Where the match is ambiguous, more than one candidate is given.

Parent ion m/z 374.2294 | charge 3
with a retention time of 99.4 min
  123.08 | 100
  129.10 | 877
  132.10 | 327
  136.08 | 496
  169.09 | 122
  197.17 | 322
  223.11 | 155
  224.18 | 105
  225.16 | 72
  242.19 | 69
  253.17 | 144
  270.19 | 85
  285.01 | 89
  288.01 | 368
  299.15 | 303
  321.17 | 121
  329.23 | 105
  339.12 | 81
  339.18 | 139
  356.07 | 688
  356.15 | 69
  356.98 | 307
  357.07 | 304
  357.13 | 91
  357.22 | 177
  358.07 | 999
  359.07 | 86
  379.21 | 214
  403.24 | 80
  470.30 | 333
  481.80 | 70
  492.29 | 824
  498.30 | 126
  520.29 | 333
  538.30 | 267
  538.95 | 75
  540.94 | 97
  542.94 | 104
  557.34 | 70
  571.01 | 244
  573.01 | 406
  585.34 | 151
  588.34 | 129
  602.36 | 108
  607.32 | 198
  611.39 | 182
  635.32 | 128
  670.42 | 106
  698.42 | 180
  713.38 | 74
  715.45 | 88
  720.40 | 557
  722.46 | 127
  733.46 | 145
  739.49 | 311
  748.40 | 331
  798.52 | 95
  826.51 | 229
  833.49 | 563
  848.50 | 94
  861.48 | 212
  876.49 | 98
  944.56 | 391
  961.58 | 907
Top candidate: KLLDIRSYL (very high, 99%)
Modified residues: none
Error: +1.0 ppm
Explained intensity: 23%
Bonds covered: 6 of 8
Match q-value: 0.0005
Source protein: 26S proteasome non-ATPase regulatory subunit 7 (PSMD7, P51665)
Residues: 204-212
Protein's organism: Homo sapiens
Neutral mass: 1119.666 Da
Ions assigned: {"y1": 132.10, "y4": 538.30, "b2": 242.19, "b4": 470.30, "b6": 739.49, "b7": 826.51, "y4-H2O": 520.29, "y6-H2O": 748.40, "y7-H2O": 861.48, "b2-H2O": 224.18, "b2-NH3": 225.16, "b6-NH3": 722.46, "a7": 798.52, "int. IRS": 357.22, "int. LDIR": 498.30, "imm(Y)": 136.08}

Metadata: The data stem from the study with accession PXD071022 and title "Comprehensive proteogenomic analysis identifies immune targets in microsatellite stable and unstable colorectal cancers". Species sampled: Homo sapiens. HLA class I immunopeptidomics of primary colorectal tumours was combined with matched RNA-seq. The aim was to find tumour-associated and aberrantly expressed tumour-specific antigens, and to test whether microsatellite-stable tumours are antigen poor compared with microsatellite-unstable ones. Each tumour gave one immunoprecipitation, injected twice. Prep note: protease digestion skipped. Source instrument: Orbitrap Ascend.